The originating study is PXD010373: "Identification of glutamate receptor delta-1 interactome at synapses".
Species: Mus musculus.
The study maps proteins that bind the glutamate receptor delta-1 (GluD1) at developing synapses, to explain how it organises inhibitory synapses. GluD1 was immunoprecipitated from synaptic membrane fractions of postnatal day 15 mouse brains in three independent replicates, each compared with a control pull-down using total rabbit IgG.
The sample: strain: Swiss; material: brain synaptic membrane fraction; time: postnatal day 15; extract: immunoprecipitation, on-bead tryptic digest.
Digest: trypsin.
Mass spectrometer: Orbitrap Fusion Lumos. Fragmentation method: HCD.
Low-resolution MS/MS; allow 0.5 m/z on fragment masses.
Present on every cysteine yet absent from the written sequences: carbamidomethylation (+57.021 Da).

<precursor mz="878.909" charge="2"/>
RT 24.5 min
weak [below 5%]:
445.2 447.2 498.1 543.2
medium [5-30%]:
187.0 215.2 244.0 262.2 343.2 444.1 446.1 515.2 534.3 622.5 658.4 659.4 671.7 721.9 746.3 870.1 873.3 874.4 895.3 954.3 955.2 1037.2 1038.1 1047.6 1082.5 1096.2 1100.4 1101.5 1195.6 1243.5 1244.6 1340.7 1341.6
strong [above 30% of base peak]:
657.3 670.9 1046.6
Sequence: TLSDPPGGASQGQDPSSR
Confidence: 0.90
Elemental formula: C70H113N23O30
Share of listed intensity explained: 39%
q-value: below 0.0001
Protein match: Capping protein, Arp2/3 and myosin-I linker protein 3 (Carmil3, Q3UFQ8)
Position in protein: 865-882
Observed mass: 1755.803 Da
Residues whose order the peaks leave open: T1-L2, S3-D4, P6-S10, G12-D14, P15-S16, S17-R18
Peak labels:
670.9: y14^2+
446.1: y4
874.4: y8
1243.5: y13
244.0: y2-H2O
1340.7: y14
1341.6: y14 13C
187.0: a2
1244.6: y13 13C
215.2: b2
870.1: precursor-H2O^2+
622.5: y13^2+
746.3: y7
262.2: y2
543.2: y5-H2O
447.2: y4 13C